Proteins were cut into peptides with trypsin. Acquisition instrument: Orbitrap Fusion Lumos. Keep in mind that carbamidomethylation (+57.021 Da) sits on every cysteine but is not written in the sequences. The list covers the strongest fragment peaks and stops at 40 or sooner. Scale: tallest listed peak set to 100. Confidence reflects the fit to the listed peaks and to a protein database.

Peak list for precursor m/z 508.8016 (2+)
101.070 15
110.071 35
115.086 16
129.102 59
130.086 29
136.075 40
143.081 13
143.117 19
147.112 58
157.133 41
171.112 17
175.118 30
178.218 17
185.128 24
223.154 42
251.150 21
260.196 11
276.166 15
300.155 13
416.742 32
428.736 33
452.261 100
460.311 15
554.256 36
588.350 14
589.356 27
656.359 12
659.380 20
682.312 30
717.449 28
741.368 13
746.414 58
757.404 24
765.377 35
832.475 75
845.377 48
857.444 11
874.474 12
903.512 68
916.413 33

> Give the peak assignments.
* 147.112 = y1 +K
* 260.196 = y2 +I
* 460.311 = y4 +VT
* 589.356 = y5 +E
* 717.449 = y6 +K
* 832.475 = y7 +D
* 416.742 = y7(2+)
* 903.512 = y8 +A
* 452.261 = y8(2+)
* 185.128 = b2 +IA
* 300.155 = b3 +D
* 656.359 = b6 +KEV
* 757.404 = b7 +T
* 129.102 = y1-H2O
* 130.086 = y1-NH3
* 157.133 = a2

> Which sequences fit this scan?
IADKEVTIK, probability 99%
Probably mixed in: VAYQSYER/2 at m/z 508.24, with b2 171.112, y1 175.118, y4 554.256, y5 682.312, y6 845.377, y7 916.413